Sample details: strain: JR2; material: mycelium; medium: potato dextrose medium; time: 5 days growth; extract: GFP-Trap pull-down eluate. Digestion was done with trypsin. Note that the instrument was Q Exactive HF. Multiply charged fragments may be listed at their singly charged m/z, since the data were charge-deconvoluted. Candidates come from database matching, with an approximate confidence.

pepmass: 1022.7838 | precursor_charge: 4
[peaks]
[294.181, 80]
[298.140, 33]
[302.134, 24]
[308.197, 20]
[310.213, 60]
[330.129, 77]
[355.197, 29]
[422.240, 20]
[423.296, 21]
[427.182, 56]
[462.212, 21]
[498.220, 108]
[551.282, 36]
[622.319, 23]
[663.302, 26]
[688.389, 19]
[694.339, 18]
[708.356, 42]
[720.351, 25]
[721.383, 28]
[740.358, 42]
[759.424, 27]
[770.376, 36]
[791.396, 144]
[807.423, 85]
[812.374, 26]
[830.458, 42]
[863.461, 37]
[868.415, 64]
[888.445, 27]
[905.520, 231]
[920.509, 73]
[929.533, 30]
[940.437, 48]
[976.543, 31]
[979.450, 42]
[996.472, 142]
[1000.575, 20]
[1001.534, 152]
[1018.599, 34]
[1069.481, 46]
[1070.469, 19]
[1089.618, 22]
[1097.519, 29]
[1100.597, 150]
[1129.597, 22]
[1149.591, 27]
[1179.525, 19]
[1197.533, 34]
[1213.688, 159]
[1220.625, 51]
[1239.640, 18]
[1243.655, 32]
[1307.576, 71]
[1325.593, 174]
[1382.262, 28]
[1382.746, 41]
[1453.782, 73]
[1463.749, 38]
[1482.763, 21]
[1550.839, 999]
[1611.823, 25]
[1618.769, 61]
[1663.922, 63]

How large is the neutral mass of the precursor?
Computed: 4087.106 Da. Method: (m/z − 1.00728) × 4.

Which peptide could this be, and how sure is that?
[Acetyl]-ADTPEKQQEQQPPVPAEEAPLVLPPINEAVAAIIDEAK, probability 99%

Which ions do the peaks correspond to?
462.212: y4, 688.389: y6, 759.424: y7, 830.458: y8, 929.533: y9, 1000.575: y10, 1129.597: y11, 1243.655: y12, 622.319: y12 2+, 1453.782: y14, 1550.839: y15, 1663.922: y16, 1382.262: y27 2+, 330.129: b3, 427.182: b4, 812.374: b7, 940.437: b8, 1069.481: b9, 1197.533: b10, 1325.593: b11, 663.302: b11 2+, 1618.769: b14, 1179.525: b10-H2O, 1307.576: b11-H2O, 302.134: a3, 294.181: int. PPV, 298.140: int. PAE, 308.197: int. LPP, 310.213: int. PLV, 355.197: int. PEK, 422.240: int. QPPV, 423.296: int. PLVL, 498.220: int. PAEEA, 551.282: int. PPINE, 740.358: int. PEKQQE

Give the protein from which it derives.
Tetratricopeptide SHNi-TPR domain-containing protein (BJF96_g7130, A0A2J8BY16), residues 2 to 39.

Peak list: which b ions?
b3, b4, b7, b8, b9, b10, b11 and b14.

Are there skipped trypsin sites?
Yes, 1; the enzyme did not cut after K6.

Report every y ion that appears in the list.
y4, y6, y7, y8, y9, y10, y11, y12, y14, y15, y16 and y27.